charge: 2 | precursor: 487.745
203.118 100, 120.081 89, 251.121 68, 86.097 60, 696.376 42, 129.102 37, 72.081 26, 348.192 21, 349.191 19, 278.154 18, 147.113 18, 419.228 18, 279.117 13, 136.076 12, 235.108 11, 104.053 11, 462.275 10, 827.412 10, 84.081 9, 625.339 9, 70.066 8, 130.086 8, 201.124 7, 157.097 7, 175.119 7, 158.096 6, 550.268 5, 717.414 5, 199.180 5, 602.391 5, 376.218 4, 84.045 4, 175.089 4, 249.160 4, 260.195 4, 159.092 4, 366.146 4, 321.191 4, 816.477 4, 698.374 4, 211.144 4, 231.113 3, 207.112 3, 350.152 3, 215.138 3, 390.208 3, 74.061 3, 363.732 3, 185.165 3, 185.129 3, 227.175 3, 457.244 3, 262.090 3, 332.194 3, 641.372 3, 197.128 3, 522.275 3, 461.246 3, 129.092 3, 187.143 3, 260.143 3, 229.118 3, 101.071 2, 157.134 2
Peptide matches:
- FMAYLAMK: 99%
Molecular formula: C46H71N9O10S2
Calculated mass: 973.4765 Da
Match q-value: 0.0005
Annotation: y1 at 147.11; y2 at 278.15; y3 at 349.19; y4 at 462.28; y5 at 625.34; y6 at 696.38; y7 at 827.41; b2 at 279.12; b3 at 350.15; y1-18 at 129.10; y1-17 at 130.09; y2-18 at 260.14; a2 at 251.12; internal LA-28 at 157.13; internal LA at 185.13; internal AY-28 at 207.11; internal AY at 235.11; internal AYL at 348.19; internal MAY at 366.15; internal AYLA at 419.23; imm. K-17 at 84.08; imm. L/I at 86.10; imm. M at 104.05; imm. F at 120.08; imm. Y at 136.08

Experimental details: Sample conditions: organism: unclassified Chromatiaceae bacterium; strain: isolate SS13; material: cells. The protease used was trypsin. Instrument | Q Exactive HF.